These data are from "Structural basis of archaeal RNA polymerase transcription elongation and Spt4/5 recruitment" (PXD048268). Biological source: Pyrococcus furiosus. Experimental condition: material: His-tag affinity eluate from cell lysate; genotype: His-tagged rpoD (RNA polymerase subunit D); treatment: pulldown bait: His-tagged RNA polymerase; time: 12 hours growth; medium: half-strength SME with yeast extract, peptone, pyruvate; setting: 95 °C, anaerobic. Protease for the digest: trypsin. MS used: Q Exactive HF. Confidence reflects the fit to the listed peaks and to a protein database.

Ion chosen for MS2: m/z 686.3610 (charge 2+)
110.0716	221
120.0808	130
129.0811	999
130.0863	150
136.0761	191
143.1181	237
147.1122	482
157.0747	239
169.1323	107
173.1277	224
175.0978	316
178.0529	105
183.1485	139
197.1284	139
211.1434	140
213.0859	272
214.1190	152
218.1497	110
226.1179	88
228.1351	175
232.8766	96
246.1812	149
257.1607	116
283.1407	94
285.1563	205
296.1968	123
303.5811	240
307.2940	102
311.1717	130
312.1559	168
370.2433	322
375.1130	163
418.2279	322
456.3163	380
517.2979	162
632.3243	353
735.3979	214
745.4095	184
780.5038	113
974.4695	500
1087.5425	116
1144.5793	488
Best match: AGVGLDNIDVEAAK, probability 99%
PTMs: none
Theoretical neutral mass: 1370.7042 Da
Matched intensity: 38%
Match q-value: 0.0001
Protein: Phosphoglycerate dehydrogenase (PF1394, Q8U135)
Taxon: Pyrococcus furiosus
Measured neutral mass: 1370.707 Da
Stretches of unproven order: A1-V3, D6-N7, E11-A12
Peak labels: y1 = 147.11, y2 = 218.15, y4 = 418.23, y5 = 517.30, y6 = 632.32, y7 = 745.41, y9 = 974.47, y10 = 1087.54, y11 = 1144.58, b3 = 228.14, b4 = 285.16, y1-NH3 = 130.09, a4 = 257.16, internal GVG = 214.12